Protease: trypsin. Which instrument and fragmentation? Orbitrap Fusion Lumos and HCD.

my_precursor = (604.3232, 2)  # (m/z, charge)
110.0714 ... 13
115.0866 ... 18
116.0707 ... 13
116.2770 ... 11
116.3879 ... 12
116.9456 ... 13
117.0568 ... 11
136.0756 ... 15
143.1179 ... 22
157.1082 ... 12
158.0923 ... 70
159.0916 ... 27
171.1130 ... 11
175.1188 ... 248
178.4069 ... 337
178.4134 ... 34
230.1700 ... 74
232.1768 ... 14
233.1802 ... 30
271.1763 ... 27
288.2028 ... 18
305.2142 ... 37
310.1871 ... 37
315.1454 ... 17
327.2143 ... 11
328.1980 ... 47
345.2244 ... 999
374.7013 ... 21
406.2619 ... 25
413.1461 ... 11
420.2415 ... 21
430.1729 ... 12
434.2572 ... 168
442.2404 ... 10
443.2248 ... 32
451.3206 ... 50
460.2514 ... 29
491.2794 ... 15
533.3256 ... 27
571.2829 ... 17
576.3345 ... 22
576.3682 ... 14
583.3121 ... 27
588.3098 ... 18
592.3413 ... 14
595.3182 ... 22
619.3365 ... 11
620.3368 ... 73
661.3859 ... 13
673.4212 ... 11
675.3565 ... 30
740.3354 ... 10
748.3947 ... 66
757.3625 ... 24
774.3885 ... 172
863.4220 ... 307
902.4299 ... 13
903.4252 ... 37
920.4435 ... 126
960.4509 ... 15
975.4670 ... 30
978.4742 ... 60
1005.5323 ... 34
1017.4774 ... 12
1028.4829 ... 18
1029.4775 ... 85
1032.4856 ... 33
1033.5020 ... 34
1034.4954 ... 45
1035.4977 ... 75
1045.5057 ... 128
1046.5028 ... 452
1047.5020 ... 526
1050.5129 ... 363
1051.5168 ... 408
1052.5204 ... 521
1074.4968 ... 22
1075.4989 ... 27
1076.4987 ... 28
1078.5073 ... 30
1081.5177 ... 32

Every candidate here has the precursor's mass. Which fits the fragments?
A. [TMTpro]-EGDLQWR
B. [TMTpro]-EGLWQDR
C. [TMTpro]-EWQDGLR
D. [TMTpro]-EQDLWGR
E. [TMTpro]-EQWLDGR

Final answer: C, [TMTpro]-EWQDGLR. Matching the b and y ions to the spectrum gives 4 for A, 4 for B, 11 for C, 3 for D and 5 for E.

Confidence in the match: near certain
Marked peaks: 175.1188: y1, 288.2028: y2, 345.2244: y3, 460.2514: y4, 588.3098: y5, 774.3885: y6, 434.2572: b1, 620.3368: b2, 748.3947: b3, 863.4220: b4, 920.4435: b5, 157.1082: y1-18, 158.0923: y1-17, 271.1763: y2-17, 327.2143: y3-18, 328.1980: y3-17, 442.2404: y4-18, 443.2248: y4-17, 571.2829: y5-17, 757.3625: y6-17, 902.4299: b5-18, 406.2619: a1, 592.3413: a2, 595.3182: p-18(2+), 430.1729: int. WQD, 159.0916: imm. W, 305.2142: tag ion